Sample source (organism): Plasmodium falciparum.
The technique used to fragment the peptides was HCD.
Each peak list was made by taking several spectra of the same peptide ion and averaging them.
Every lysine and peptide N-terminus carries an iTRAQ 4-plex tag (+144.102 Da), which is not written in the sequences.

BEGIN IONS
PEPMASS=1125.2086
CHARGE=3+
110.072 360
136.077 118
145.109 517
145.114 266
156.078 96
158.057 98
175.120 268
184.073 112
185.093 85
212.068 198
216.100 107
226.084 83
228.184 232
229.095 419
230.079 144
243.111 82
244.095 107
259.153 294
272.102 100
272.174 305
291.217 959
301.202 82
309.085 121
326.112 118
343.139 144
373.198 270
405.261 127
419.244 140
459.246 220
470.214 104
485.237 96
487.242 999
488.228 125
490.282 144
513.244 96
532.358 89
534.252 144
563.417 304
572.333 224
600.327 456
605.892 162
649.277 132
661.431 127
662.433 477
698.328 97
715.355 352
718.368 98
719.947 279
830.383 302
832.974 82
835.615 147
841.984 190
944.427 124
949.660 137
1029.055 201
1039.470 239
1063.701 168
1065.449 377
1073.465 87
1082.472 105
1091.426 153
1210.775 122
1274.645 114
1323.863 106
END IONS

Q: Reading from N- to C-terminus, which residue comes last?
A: K, that is, lysine.

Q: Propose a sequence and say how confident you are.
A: NNNIDDNEEDGTTDEDDLFNNKKK 0.99

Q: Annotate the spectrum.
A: 487.242: b3, 291.217: y1, 145.109: tag ion, 662.433: y7(2+), 600.327: b4, 229.095: internal-NN, 715.355: b5, 563.417: y2, 830.383: b6, 259.153: b1, 719.947: y8(2+), 373.198: b2, 572.333: a4, 459.246: a3, 1029.055: y14(2+), 841.984: y10(2+), 1063.701: y5, 605.892: y6(2+), 835.615: y3, 230.079: internal-DN, 949.660: y4, 944.427: b7, 1210.775: y6, 216.100: internal-NE-CO, 244.095: internal-NE, 1323.863: y7, 470.214: b3-NH3, 698.328: b5-NH3, 532.358: y5(2+), 1073.465: b8, 226.084: internal-NE-H2O, 832.974: y10-H2O(2+)

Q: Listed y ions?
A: y1, y2, y3, y4, y5, y6, y7, y8, y10 and y14.

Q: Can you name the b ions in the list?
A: b1, b2, b3, b4, b5, b6, b7 and b8.